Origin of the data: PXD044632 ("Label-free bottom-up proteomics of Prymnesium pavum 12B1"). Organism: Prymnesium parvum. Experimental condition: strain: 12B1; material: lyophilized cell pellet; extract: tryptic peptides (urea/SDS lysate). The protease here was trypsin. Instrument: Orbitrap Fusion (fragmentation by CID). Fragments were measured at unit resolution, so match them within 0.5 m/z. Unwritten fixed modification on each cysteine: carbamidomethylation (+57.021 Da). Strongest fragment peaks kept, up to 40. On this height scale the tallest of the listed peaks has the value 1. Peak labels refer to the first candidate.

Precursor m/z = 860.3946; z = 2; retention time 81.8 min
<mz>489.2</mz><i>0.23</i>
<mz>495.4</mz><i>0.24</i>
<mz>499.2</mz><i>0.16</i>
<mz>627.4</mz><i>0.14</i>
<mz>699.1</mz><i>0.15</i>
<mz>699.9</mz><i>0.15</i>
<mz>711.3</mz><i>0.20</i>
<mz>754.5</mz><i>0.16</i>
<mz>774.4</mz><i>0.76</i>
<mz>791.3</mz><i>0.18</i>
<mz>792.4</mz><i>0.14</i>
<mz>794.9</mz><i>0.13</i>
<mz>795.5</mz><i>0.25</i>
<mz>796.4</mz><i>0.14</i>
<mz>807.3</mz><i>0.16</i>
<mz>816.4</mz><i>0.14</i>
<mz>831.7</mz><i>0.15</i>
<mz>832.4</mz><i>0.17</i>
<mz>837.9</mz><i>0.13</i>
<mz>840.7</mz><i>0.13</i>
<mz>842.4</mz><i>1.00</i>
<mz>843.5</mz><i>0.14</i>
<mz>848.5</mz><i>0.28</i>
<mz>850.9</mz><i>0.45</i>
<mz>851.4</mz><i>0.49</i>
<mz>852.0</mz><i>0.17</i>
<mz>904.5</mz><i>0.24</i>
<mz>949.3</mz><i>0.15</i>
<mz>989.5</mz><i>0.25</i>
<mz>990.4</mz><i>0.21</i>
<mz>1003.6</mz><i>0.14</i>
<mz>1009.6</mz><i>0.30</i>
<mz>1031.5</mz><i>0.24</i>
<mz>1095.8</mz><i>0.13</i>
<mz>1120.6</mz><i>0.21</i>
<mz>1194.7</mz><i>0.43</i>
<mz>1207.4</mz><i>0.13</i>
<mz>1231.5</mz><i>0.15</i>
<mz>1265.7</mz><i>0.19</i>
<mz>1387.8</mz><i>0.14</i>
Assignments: y4 489.2; y8 1009.6; y10 +GQ 1194.7; y11 +A 1265.7; y14^2+ +PAN 774.4; b8 711.3; b12 1231.5; y9-17 1120.6; parent-18^2+ 851.4
Leading candidate: GDPANAGQFCNVGVWK (very likely, 90%)
Mods: only the fixed ones
Elemental formula: C75H110N22O23S
Theoretical neutral mass: 1718.7835 Da
Intensity explained: 32%
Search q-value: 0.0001
Species: Prymnesium parvum